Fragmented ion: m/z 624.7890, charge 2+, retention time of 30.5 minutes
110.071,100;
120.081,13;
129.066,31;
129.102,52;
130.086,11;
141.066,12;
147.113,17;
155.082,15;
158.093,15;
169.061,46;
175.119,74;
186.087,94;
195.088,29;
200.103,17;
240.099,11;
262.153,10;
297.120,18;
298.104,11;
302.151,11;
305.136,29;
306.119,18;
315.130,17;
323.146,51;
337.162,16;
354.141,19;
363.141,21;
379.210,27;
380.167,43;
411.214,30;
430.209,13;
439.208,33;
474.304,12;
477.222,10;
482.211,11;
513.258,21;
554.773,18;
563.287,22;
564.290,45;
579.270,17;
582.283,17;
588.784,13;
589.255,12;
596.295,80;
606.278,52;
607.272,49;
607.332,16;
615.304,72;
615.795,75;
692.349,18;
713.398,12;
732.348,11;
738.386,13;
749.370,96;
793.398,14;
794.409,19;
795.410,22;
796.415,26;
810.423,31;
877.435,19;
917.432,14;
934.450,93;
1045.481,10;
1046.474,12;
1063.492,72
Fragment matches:
y1 +R: 175.119
y3 +GF: 379.210
y5 +GQ: 564.290
y6 +Q: 692.349
y7 +G: 749.370
y8 +Q: 877.435
y9 +G: 934.450
y10 +E: 1063.492
b2 +GQ: 186.087
b3 +E: 315.130
y7-NH3: 732.348
y9-NH3: 917.432
y10-H2O: 1045.481
y10-NH3: 1046.474
b2-NH3: 169.061
b3-H2O: 297.120
b3-NH3: 298.104
b4-H2O: 354.141
a2: 158.093
imm F: 120.081
Match: GQEGQGQGQGFR
Match probability: 0.99
Also possible: nothing close
Formula: C50H77N19O19
Share of listed intensity explained: 38%
Backbone bonds with an ion: 8 of 11
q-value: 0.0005
Cleavage: one end was not made by the enzyme
Residues the ladder does not order: G1-Q2, G8-Q9, G10-F11

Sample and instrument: Recorded for this sample: organism: Brassica napus; material: rapeseed protein isolate; extract: alkaline extraction, acid precipitation, soluble at pH 7.2, ultrafiltration 3 kDa. Digestion protease: trypsin. Recorded with HCD fragmentation (instrument: Orbitrap Exploris 480).